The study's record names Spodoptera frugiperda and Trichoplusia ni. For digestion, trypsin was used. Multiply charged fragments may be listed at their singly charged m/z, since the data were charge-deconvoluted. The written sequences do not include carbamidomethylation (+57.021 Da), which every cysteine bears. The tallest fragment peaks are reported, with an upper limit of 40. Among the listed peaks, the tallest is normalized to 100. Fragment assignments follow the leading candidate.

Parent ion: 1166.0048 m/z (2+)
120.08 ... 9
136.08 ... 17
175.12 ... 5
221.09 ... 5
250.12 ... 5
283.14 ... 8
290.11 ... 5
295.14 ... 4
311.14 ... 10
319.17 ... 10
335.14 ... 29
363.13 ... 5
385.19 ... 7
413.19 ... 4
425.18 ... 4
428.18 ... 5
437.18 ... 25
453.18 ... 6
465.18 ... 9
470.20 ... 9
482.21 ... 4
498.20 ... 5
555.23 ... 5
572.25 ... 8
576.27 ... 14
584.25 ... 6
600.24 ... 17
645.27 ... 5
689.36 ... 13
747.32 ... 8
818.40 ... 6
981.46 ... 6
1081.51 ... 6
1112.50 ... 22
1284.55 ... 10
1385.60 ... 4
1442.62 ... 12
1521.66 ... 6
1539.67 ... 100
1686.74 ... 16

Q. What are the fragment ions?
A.
175.12,y1+
319.17,y3+
576.27,y6+
689.36,y7+
818.40,y8+
981.46,y9+
1112.50,y10+
1284.55,y12+
1385.60,y13+
1442.62,y14+
1539.67,y15+
1686.74,y16+
221.09,b2+
335.14,b3+
498.20,b4+
645.27,b5+
1521.66,y15-H2O+
470.20,a4+
283.14,int(YF-CO)
295.14,int(FF)
311.14,int(YF)
425.18,int(NYF)
428.18,int(PGTGD)
482.21,int(GNYF)
572.25,int(NYFF)
120.08,Imm-F
136.08,Imm-Y

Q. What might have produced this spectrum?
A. YGNYFFPGTGDMYEIGAESGR (99%)

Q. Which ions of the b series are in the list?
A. b2, b3, b4 and b5.

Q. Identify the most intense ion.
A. You are looking at y15+ at m/z 1539.67, which corresponds to the last 15 residues (PGTGDMYEIGAESGR), charge 1+.

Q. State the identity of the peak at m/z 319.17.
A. It is y3+ at m/z 319.17: the last 3 residues (SGR), charge 1+.